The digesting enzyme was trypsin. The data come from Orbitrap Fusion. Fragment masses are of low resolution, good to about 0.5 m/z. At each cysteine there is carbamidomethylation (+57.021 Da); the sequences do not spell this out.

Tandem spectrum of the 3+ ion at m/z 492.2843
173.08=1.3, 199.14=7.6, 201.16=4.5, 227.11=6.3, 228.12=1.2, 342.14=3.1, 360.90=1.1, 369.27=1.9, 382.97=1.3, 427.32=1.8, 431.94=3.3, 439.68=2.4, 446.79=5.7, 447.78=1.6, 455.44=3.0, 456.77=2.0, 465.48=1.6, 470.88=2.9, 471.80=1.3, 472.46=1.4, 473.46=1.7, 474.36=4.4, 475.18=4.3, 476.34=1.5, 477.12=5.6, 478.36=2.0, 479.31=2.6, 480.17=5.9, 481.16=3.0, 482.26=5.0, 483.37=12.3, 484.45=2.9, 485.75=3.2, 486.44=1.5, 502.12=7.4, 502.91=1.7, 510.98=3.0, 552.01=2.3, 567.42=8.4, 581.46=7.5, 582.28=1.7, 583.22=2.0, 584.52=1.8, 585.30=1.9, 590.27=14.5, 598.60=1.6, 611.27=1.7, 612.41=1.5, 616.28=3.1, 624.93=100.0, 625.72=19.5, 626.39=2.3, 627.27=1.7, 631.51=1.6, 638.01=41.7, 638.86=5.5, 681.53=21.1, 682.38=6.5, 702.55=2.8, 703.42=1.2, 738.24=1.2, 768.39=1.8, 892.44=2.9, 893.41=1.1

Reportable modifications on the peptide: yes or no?
No, none to report.

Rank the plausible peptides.
ILDIQPIELHQR - 99%

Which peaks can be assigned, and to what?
{"a2": 199.14, "b2": 227.11, "b3": 342.14, "y7 2+": 446.79, "b4": 455.44, "y8 2+": 510.98, "y9 2+": 567.42, "b5": 583.22, "y10 2+": 624.93, "y11 2+": 681.53, "y7": 892.44, "y7 13C": 893.41}

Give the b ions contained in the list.
b2, b3, b4 and b5.